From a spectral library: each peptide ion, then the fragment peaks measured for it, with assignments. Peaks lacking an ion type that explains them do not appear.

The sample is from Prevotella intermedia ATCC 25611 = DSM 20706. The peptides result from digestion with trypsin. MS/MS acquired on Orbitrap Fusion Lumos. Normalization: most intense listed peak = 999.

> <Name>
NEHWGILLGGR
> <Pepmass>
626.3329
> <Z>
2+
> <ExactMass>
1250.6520
m/z  abundance  assignment
110.071  378  imm H
175.118  66  y1
216.098  65  a2
249.098  56  int EH-H2O
267.108  53  int EH
272.135  38  y3-NH3
289.162  124  y3
296.150  96  int HW-CO
324.145  135  int HW
363.141  247  b3-H2O
364.125  86  b3-NH3
381.152  440  b3
402.246  93  y4
504.791  490  y9^2
515.330  204  y5
539.237  61  a4
567.231  69  b4
617.329  38  parent-H2O^2
617.821  148  parent-NH3^2
624.254  53  b5
628.414  94  y6
685.436  962  y7
737.336  56  b6
850.421  37  b7
871.515  999  y8
1008.574  150  y9
Match probability: 0.99

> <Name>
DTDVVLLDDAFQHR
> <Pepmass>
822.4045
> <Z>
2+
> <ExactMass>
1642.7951
m/z  abundance  assignment
175.118  332  y1
199.071  217  b2-H2O
201.123  134  int LD-CO
217.081  183  b2
229.118  143  int LD
312.177  114  y2
314.098  433  b3-H2O
332.108  999  b3
403.181  276  a4
431.176  710  b4
440.236  91  y3
512.236  94  b5-H2O
530.244  281  b5
549.268  181  y9-NH3^2
587.304  104  y4
658.341  446  y5
773.367  361  y6
888.393  576  y7
1001.478  858  y8
1114.561  978  y9
1213.630  559  y10
Match probability: 0.99

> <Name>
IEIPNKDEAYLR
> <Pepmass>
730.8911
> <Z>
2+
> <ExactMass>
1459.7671
m/z  abundance  assignment
136.075  73  imm Y
175.119  111  y1
212.103  104  int PN
215.139  236  a2
243.134  761  b2
340.197  52  int PNK
356.218  45  b3
447.737  39  y7^2
451.266  27  y3
496.246  33  y8-NH3^2
504.759  93  y8^2
522.302  66  y4
544.281  39  y9-H2O^2
544.772  121  y9-NH3^2
553.285  735  y9^2
609.827  223  y10^2
651.345  149  y5
766.372  215  y6
894.466  149  y7
991.487  28  y8-NH3
1008.510  152  y8
1087.556  48  y9-H2O
1088.544  67  y9-NH3
1105.561  999  y9
1218.644  63  y10
Match probability: 0.99

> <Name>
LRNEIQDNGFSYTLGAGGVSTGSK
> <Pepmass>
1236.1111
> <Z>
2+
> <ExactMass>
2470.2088
m/z  abundance  assignment
129.102  150  y1-H2O
147.112  123  y1
234.144  186  y2
253.166  96  b2-NH3
291.166  436  y3
392.214  436  y4
461.235  120  y5-H2O
479.246  858  y5
513.277  274  b4
578.315  153  y6
626.361  191  b5
635.336  232  y7
692.357  669  y8
754.420  184  b6
763.394  186  y9
820.415  722  y10
869.447  999  b7
933.498  275  y11
983.489  206  b8
1034.546  233  y12
1040.512  108  b9
1159.583  196  a10
1187.579  250  b10
1227.105  257  parent-H2O^2
1227.604  459  parent-NH3^2
1274.611  166  b11
1284.640  128  y14
1409.678  212  a12
1437.673  241  b12
1510.725  149  a13
1538.722  207  b13
1602.775  137  y17
1623.809  326  a14
1651.805  268  b14
1708.828  137  b15
1751.869  207  a16
1779.859  176  b16
1964.980  188  a19
1992.973  101  b19
Match probability: 0.99